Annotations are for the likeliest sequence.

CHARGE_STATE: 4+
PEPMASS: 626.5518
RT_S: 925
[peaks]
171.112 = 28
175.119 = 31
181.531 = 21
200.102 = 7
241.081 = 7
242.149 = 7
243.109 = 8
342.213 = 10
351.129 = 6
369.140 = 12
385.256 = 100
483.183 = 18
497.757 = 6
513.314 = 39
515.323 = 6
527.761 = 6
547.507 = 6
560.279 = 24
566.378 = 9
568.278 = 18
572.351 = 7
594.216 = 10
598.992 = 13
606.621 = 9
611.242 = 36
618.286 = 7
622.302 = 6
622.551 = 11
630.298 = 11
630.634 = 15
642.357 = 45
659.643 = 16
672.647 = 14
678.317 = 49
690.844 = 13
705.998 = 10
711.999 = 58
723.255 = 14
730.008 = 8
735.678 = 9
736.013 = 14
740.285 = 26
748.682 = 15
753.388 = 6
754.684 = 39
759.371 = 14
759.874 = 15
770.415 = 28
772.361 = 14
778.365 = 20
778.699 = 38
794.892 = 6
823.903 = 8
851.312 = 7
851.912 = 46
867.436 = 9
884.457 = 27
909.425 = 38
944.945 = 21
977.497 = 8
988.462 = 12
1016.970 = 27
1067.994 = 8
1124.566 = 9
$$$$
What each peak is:
* 175.12 = y1 +R
* 690.84 = y13(2+)
* 759.37 = y14(2+) +H
* 794.89 = y15(2+) +A
* 851.91 = y17(2+) +GG
* 568.28 = y17(3+)
* 909.43 = y18(2+) +N(+0.98)
* 606.62 = y18(3+)
* 944.95 = y19(2+) +A
* 630.30 = y19(3+)
* 988.46 = y20(2+) +S
* 1016.97 = y21(2+) +G
* 678.32 = y21(3+)
* 712.00 = y22(3+) +T
* 735.68 = y23(3+) +A
* 754.68 = y24(3+) +G
* 778.37 = y25(3+) +A
* 171.11 = b2 +GL
* 242.15 = b3 +A
* 1067.99 = b24(2+)
* 200.10 = int AGA
* 630.63 = y19(3+) M+1
* 736.01 = y23(3+) M+1
* 759.87 = y14(2+) M+1
* 778.70 = y25(3+) M+1
Proposed peptides:
- GLAGATGSAN(+0.98)GGAHNC(+57.02)RPEVGAAGPPR, 0.99
Modified residues: deamidation on N10 and carbamidomethylation on C16
Calculated mass: 2502.1782 Da
Precursor error: -0.0 ppm
Bonds covered: 14 of 26
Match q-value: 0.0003
Stretches of unproven order: G1-L2, N15-G24

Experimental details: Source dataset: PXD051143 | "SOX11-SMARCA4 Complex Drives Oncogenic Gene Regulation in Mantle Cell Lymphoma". The sample is from Homo sapiens. Sample conditions: strain: JVM2; material: nuclear protein extract; genotype: BioID2-SOX11 fusion; treatment: doxycycline 0.1 ug/mL and biotin 50 uM; time: 24 h; extract: streptavidin pull-down of biotinylated proteins. Digestion: trypsin. These are HCD spectra acquired on Orbitrap Fusion Lumos.